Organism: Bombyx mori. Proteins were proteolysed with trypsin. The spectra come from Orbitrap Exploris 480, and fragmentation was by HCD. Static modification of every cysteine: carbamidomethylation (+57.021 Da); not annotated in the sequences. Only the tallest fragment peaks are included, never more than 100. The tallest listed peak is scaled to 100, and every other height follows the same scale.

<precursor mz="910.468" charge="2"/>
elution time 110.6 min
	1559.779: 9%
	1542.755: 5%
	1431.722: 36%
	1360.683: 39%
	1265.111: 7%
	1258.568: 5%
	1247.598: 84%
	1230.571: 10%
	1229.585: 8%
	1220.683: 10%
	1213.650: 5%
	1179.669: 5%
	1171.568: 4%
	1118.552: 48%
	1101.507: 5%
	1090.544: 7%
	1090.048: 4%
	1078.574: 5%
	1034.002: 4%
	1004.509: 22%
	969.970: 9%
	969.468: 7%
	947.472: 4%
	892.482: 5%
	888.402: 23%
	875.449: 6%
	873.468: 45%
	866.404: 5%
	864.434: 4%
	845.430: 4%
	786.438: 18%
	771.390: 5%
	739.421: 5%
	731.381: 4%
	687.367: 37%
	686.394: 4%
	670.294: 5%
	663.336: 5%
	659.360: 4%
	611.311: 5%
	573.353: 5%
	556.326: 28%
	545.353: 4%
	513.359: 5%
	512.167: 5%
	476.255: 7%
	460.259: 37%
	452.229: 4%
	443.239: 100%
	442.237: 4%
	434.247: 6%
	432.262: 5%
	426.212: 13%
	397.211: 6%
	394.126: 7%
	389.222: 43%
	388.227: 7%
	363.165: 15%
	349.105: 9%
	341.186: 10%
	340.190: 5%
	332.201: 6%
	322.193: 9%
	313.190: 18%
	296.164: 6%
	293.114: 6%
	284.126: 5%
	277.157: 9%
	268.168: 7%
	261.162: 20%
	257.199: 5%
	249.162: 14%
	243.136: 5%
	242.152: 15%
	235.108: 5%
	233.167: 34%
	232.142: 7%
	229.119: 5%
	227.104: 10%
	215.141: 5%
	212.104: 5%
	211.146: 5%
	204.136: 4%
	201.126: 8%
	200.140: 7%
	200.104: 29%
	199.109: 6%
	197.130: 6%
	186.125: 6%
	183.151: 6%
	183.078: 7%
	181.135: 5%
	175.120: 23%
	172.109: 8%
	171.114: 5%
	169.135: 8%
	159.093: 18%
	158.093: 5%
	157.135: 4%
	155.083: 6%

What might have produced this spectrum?
FLQAIENMSVMLPNGR - 0.99

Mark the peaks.
158.093 is y1-NH3, 172.109 is int. QA-CO, 175.120 is y1, 183.151 is int. LP-CO, 200.104 is int. QA, 211.146 is int. LP, 212.104 is int. PN, 215.141 is int. IE-CO, 232.142 is y2, 233.167 is a2, 242.152 is int. LQ, 243.136 is int. IE, 261.162 is b2, 313.190 is int. LQA, 389.222 is b3, 426.212 is y4-NH3, 432.262 is a4, 442.237 is int. QAIE, 443.239 is y4, 460.259 is b4, 556.326 is y5, 687.367 is y6, 771.390 is y14-H2O²⁺, 786.438 is y7, 873.468 is y8, 947.472 is b8, 1004.509 is y9, 1118.552 is y10, 1229.585 is y11-H2O, 1230.571 is y11-NH3, 1247.598 is y11, 1360.683 is y12, 1431.722 is y13, 1542.755 is y14-NH3, 1559.779 is y14

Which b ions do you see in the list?
b2, b3, b4 and b8.